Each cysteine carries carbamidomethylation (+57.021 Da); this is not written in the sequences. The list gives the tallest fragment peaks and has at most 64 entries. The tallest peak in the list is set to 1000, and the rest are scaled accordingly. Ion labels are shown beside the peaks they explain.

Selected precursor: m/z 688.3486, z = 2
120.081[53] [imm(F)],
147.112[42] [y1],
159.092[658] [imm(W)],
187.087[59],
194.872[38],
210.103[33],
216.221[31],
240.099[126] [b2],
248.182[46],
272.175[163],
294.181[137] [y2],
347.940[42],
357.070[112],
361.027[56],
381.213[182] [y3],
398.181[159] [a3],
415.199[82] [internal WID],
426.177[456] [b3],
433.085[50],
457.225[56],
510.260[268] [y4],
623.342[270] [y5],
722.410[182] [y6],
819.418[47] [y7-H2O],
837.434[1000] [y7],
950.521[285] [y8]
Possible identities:
* [-17.0265]-QQWIDVLESFK: very high, 99%
Mods: cyclisation to pyroglutamate on the N-terminus
Precursor error: +0.5 ppm
Matched intensity: 85%
Bond coverage: 9 of 10
Order taken from the database: Q1-Q2

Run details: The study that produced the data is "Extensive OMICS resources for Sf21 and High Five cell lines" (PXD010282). The study's record names Spodoptera frugiperda and Trichoplusia ni. Sample details: strain: High Five; material: cells; extract: tryptic peptides, high pH reversed-phase prefractionated; method: MaxQuant Andromeda peak list, HCD FTMS. Protein digestion was performed with trypsin. The peak lists were processed by MaxQuant, which moves fragments of known charge to their 1+ m/z.